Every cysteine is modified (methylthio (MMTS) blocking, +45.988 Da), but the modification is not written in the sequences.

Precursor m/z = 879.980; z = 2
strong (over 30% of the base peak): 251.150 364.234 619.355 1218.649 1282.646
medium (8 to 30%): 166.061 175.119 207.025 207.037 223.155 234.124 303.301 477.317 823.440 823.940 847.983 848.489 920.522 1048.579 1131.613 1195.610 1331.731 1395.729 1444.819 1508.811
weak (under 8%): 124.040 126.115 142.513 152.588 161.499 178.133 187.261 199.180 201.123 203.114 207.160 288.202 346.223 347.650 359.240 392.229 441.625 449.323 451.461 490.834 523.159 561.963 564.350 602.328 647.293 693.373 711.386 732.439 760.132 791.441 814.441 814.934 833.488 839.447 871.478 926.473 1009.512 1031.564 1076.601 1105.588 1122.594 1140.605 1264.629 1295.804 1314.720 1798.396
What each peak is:
175.119: y1 +R
288.202: y2 +L
359.240: y3 +A
619.355: y5 +PY
732.439: y6 +I
833.488: y7 +T
920.522: y8 +S
1048.579: y9 +Q
1195.610: y10 +M(+15.99)
1282.646: y11 +S
1395.729: y12 +I
1508.811: y13 +L
823.440: y14^2 +H
251.150: b2 +IH
364.234: b3 +L
477.317: b4 +I
564.350: b5 +S
711.386: b6 +M(+15.99)
839.447: b7 +Q
926.473: b8 +S
1140.605: b10 +TI
602.328: y5-NH3
1131.613: y10-CH4SO
1218.649: y11-CH4SO
1264.629: y11-H2O
1331.731: y12-CH4SO
1444.819: y13-CH4SO
791.441: y14-CH4SO^2
814.441: y14-H2O^2
346.223: b3-H2O
693.373: b6-H2O
1009.512: b9-H2O
1122.594: b10-H2O
223.155: a2
449.323: a4
847.983: p-CH4SO^2
201.123: int. IS
823.940: y14^2 iso1
848.489: p-CH4SO^2 iso1
Ranked matches: {"IHLISM(+15.99)QSTIPYALR": "99%"}
Molecular formula: C79H131N21O22S; Calculated mass: 1757.9498 Da; Share of listed intensity explained: 82%; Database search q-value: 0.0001; Protein match: Fibrinogen gamma chain (Fgg, Q8VCM7); Taxon: Mus musculus; Observed mass: 1757.945 Da

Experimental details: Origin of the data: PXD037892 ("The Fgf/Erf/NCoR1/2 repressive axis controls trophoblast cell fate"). Organism: Mus musculus. Sample conditions: strain: TSGFP trophoblast stem cell line; material: trophoblast stem cells; genotype: Tbl1x-3xFlag overexpression; treatment: PD0325901; dose: 3 µM; extract: anti-FLAG co-immunoprecipitation of nuclear extract, on-bead digest; method: Q Exactive HF. Protease for the digest: trypsin. Fragmentation method: HCD.